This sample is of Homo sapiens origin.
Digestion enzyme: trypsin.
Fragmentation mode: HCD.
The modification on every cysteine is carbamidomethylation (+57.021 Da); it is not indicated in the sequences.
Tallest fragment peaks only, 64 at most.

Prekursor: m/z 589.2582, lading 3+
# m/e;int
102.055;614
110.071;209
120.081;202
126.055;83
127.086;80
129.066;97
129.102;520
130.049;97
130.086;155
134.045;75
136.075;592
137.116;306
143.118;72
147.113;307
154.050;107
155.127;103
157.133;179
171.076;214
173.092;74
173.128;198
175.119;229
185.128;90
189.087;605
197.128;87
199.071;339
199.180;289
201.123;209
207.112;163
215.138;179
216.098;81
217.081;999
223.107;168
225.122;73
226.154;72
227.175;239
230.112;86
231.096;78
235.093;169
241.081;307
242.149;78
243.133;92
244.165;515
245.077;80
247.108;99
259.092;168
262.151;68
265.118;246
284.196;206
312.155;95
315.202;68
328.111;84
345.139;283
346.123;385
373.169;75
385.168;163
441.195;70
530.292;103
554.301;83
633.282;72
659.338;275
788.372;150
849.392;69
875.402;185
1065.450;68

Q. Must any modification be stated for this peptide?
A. No, none.

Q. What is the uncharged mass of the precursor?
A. The calculation (m/z − 1.00728) × 3 returns 1764.753 Da.

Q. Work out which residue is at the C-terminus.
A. Lysine, i.e. K.

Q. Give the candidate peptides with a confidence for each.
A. SEEISESESEETNAPK [99%]

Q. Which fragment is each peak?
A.
102.055,imm. E
129.102,y1-H2O+
130.086,y1-NH3+
147.113,y1+
189.087,a2+
199.071,b2-H2O+
217.081,b2+
226.154,y2-H2O+
244.165,y2+
315.202,y3+
328.111,b3-H2O+
345.139,int ETN
346.123,b3+
441.195,b4-H2O+
530.292,y5+
659.338,y6+
788.372,y7+
875.402,y8+

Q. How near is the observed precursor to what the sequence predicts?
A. By calculation the m/z is 589.2585, which means an error of -0.6 ppm.

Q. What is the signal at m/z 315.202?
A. Assignment for m/z 315.202: y3+, i.e. the last 3 residues (APK), charge 1+.

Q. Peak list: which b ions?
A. b2 and b3.

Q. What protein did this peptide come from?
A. Atrophin-1 (ATN1, P54259), residues 73 to 88.